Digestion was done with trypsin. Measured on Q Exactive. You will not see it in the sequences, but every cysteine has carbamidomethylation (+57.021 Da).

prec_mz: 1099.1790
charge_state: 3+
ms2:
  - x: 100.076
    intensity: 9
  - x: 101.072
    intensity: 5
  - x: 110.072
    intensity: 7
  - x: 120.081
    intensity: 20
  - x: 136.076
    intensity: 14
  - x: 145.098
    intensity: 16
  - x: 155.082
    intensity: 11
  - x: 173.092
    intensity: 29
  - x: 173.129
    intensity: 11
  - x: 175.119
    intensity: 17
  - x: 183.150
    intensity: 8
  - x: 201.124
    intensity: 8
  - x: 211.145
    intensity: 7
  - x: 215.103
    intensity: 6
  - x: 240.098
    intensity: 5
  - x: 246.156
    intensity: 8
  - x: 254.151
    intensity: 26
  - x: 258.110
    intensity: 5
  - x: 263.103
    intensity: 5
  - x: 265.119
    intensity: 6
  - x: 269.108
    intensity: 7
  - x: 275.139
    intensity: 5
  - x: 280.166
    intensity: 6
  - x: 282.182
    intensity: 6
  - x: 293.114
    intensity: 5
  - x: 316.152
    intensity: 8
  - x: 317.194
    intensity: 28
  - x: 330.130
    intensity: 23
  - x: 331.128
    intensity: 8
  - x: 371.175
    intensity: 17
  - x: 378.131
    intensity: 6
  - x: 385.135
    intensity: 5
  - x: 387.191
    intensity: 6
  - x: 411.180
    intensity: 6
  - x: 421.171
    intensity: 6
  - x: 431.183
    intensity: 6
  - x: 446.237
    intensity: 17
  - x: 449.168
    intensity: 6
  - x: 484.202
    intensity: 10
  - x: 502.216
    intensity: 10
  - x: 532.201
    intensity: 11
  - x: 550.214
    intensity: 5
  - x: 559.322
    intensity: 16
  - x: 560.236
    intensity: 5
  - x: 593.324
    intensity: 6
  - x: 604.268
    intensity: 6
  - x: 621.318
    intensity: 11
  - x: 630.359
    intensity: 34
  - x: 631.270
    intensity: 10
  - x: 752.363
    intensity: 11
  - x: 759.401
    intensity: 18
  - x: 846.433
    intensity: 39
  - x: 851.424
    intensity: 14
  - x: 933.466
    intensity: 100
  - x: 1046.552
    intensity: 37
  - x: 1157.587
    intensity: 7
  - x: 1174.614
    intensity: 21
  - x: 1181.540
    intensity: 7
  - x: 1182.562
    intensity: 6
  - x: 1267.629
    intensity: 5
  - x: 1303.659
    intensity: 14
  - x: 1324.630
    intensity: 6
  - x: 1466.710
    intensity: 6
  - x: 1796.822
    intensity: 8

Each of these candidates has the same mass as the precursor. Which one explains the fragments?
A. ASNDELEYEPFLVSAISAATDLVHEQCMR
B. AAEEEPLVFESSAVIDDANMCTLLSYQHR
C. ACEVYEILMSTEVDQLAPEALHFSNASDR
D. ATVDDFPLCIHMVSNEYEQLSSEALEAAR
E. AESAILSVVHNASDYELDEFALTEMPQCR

Answer: D
Compare the matched b and y ions: 1 for A, 1 for B, 1 for C, 18 for D and 1 for E.

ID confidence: 0.99
Identified fragments: [(101.072, "Q immonium"), (110.072, "H immonium"), (120.081, "F immonium"), (136.076, "Y immonium"), (145.098, "a2"), (155.082, "b2-H2O"), (173.092, "b2"), (173.129, "internal-TV-CO"), (175.119, "y1"), (183.150, "internal-PL-CO"), (201.124, "internal-TV"), (211.145, "internal-PL"), (215.103, "internal-VD"), (240.098, "internal-EQ-H2O"), (246.156, "y2"), (254.151, "b3-H2O"), (258.110, "internal-EQ"), (263.103, "internal-DF"), (265.119, "internal-EY-CO"), (269.108, "internal-HM"), (280.166, "y5²⁺"), (293.114, "internal-EY"), (316.152, "internal-TVD"), (317.194, "y3"), (330.130, "internal-VDD"), (331.128, "internal-SNE"), (371.175, "internal-PLC"), (378.131, "internal-DDF"), (387.191, "b4"), (411.180, "internal-CIH"), (421.171, "internal-YEQ"), (446.237, "y4"), (484.202, "b5-H2O"), (502.216, "b5"), (550.214, "internal-EYEQ"), (559.322, "y5"), (621.318, "internal-PLCIH"), (630.359, "y6"), (631.270, "b6-H2O"), (752.363, "internal-PLCIHM"), (759.401, "y7"), (846.433, "y8"), (933.466, "y9"), (1046.552, "y10"), (1157.587, "y11-NH3"), (1174.614, "y11"), (1303.659, "y12"), (1466.710, "y13"), (1796.822, "y16")]